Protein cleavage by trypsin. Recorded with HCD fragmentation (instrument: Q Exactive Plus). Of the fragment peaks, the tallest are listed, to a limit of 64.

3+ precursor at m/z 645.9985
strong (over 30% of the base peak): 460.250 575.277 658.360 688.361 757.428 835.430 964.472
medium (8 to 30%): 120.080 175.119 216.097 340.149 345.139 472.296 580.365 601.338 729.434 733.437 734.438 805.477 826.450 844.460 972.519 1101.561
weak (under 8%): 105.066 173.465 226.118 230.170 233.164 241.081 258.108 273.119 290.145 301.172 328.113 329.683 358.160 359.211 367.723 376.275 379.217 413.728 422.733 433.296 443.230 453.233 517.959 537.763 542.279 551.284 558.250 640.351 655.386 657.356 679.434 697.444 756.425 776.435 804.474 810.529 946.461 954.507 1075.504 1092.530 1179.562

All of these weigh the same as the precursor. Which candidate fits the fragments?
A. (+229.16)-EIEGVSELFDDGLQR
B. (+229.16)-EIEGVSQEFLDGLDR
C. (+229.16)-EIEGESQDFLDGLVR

B = (+229.16)-EIEGVSQEFLDGLDR. The b and y ion matches total 9 for A, 17 for B and 5 for C.

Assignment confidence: 99%
Explained peaks:
b4	658.36
b5	757.43
y7	835.43
y4	460.25
y5	575.28
y6	688.36
y8	964.47
a5	729.43
b3	601.34
b6	844.46
immonium F	120.08
internal SQ	216.10
b6-H2O	826.45
y1	175.12
b8	1101.56
b2	472.30
b7	972.52
internal SQE	345.14
b1	359.21
y10	1179.56
internal QE	258.11
y9	1092.53
y9-NH3	1075.50
y8-H2O	946.46
whole tag	230.17
y2	290.15
b7-H2O	954.51
y2-NH3	273.12
y9-H2O++	537.76
y5-NH3	558.25
b4-H2O	640.35